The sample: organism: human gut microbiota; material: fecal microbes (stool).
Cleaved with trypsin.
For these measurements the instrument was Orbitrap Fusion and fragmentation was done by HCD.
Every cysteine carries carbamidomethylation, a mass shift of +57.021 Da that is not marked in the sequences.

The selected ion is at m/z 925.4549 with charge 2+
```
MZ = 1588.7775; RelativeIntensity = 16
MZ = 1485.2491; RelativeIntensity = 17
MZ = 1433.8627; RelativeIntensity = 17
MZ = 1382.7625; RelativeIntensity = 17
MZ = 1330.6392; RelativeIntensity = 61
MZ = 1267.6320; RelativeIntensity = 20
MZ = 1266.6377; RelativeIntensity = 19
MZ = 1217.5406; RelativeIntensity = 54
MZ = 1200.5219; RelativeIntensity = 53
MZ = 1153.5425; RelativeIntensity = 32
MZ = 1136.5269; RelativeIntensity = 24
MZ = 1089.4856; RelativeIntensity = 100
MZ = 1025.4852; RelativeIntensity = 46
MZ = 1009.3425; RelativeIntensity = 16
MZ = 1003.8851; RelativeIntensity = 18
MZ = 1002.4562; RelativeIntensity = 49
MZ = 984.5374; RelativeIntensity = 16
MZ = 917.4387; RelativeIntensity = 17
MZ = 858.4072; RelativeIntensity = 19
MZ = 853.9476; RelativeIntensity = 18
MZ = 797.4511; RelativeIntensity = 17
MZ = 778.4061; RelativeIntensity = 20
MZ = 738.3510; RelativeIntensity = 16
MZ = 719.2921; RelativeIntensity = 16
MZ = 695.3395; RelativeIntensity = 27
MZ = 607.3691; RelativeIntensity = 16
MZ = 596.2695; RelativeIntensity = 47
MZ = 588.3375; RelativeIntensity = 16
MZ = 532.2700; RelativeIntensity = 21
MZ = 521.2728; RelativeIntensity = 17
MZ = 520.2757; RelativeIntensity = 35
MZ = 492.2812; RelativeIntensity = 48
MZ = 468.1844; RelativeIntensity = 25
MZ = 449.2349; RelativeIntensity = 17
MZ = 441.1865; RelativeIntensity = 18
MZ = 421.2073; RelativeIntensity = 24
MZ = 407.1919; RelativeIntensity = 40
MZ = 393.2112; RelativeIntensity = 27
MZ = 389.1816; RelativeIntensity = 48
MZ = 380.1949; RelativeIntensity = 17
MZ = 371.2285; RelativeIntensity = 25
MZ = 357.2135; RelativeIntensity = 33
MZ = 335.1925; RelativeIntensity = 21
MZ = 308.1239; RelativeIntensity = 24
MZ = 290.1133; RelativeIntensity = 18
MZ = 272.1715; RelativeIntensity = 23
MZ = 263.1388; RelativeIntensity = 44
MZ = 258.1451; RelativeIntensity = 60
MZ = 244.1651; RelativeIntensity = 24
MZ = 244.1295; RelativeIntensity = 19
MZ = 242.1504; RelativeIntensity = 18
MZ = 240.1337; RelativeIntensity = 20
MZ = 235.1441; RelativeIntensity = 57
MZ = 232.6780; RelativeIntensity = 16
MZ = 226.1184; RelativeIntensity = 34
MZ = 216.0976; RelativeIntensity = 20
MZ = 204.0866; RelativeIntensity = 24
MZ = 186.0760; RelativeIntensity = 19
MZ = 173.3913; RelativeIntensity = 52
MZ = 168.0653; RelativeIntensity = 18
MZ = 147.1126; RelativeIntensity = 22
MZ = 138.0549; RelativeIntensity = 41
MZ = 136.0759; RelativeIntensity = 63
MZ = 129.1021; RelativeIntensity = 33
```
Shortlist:
* VYSGILQSGSYVM[+15.9949]NTSK: 0.99
Mods: oxidation on M13
Chemical formula: C80H128N20O28S
Bonds covered: 12 of 16
Explained peaks:
129.1021	y1-H2O+
136.0759	Imm-Y
147.1126	y1+
216.0976	int(QS)
235.1441	a2+
240.1337	int(SGI-H2O)
242.1504	int(LQ)
258.1451	int(SGI)
263.1388	b2+
290.1133	int(YSG-H2O)
308.1239	int(YSG)
335.1925	y3+
371.2285	int(SGIL)
389.1816	b4-H2O+
407.1919	b4+
421.2073	int(YSGI)
449.2349	y4+
492.2812	a5+
520.2757	b5+
532.2700	y5-CH4SO+
596.2695	y5+
695.3395	y6+
858.4072	y7+
1002.4562	y9+
1025.4852	y10-CH4SO+
1089.4856	y10+
1153.5425	y11-CH4SO+
1200.5219	y11-NH3+
1217.5406	y11+
1266.6377	y12-CH4SO+
1267.6320	y12-CH4SO+ iso1
1330.6392	y12+